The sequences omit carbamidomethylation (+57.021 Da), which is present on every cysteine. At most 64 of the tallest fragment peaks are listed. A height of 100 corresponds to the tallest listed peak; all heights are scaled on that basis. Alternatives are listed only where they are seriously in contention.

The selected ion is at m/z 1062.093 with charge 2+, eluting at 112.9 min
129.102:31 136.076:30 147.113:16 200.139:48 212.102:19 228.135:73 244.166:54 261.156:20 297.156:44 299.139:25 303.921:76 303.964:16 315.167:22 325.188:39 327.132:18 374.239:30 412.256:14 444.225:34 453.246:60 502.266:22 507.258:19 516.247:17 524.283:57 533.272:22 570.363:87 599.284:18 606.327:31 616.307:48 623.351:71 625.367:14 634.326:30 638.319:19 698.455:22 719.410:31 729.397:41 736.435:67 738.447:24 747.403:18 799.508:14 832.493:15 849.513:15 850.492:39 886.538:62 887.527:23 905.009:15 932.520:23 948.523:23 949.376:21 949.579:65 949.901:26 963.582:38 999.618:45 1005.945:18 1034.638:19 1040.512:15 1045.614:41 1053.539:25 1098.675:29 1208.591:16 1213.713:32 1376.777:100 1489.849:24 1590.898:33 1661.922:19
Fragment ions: y1 +K at 147.113 | y2 +N at 261.156 | y3 +L at 374.239 | y5 +PV at 570.363 | y6 +K at 698.455 | y7 +T at 799.508 | y8 +S at 886.538 | y9 +L at 999.618 | y10 +V at 1098.675 | y11 +D at 1213.713 | y12 +Y at 1376.777 | y13 +I at 1489.849 | y14 +T at 1590.898 | y15 +A at 1661.922 | y16++ +F at 905.009 | y17++ +S at 948.523 | b2 +NL at 228.135 | b3 +S at 315.167 | b5 +FA at 533.272 | b6 +T at 634.326 | b7 +I at 747.403 | y1-H2O at 129.102 | y13-H2O++ at 736.435 | b3-H2O at 297.156 | b4-H2O at 444.225 | b5-NH3 at 516.247 | b6-H2O at 616.307 | b7-H2O at 729.397 | a2 at 200.139 | a6 at 606.327 | a7 at 719.410 | imm Y at 136.076
Likeliest peptide: NLSFATIYDVLSTKPVLNK
ID confidence: secure, 99%
Chemical formula: C98H159N23O29 | Bonds covered: 16 of 18 | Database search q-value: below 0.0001 | Source protein: Acid ceramidase (Asah1, Q9WV54) | Precursor neutral mass: 2122.171 Da

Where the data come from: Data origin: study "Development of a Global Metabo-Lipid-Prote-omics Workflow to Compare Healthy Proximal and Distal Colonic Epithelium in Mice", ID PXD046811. organism=Mus musculus. MTBE/MeOH/NH4Cl extraction; protein pellet lysed in urea, reduced, alkylated, trypsin digested, C18 desalted; nanoLC Q Exactive HF-X, DDA, positive mode. Protease: trypsin. Spectra were recorded on Q Exactive HF-X using HCD fragmentation.